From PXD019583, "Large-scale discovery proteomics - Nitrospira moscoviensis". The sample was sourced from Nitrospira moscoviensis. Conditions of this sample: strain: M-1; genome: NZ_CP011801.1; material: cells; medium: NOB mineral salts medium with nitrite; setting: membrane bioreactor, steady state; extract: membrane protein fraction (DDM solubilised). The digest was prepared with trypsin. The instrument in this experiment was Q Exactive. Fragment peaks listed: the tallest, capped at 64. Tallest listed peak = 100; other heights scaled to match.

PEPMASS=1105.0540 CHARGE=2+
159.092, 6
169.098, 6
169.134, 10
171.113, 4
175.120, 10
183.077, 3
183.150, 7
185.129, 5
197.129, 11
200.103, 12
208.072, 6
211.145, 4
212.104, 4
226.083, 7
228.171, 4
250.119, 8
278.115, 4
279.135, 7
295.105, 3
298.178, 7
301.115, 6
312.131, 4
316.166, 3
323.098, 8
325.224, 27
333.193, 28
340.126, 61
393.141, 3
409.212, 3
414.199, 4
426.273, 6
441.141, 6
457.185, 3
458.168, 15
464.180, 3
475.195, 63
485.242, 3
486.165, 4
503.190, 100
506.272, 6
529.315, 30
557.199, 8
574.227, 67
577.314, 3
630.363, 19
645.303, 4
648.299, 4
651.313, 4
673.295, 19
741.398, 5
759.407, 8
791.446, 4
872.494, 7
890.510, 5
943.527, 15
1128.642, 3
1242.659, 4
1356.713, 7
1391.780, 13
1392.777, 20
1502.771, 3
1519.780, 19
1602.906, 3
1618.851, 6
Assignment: QNNYAVYNDAIAIETPVKW
Conf.: almost certain, 99%
Mods: none; Formula: C101H149N25O31; Theoretical neutral mass: 2208.0851 Da; Share of listed intensity explained: 67%; Bonds covered: 9 of 18; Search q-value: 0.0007; Taxon: Nitrospira moscoviensis; Precursor neutral mass: 2208.093 Da; Peptide ends: one end was not made by the enzyme
Peaks accounted for:
mz,ion
503.19,b4-17
574.23,b5-17
340.13,b3-17
529.32,y4
333.19,y2
325.22,int PVK
630.36,y5
1519.78,y13
673.30,b6-17
943.53,y8
197.13,int PV
169.13,int PV-28
250.12,int NY-28
759.41,y6
226.08,b2-17
872.49,y7
1356.71,y12
298.18,int TPV
426.27,int TPVK
301.12,int NDA
159.09,immonium W
1618.85,y14
185.13,int AI
741.40,y6-18
171.11,int AV
278.12,int NY
228.17,int VK
414.20,int NDAI
464.18,int YNDA
393.14,int YND
316.17,y2-17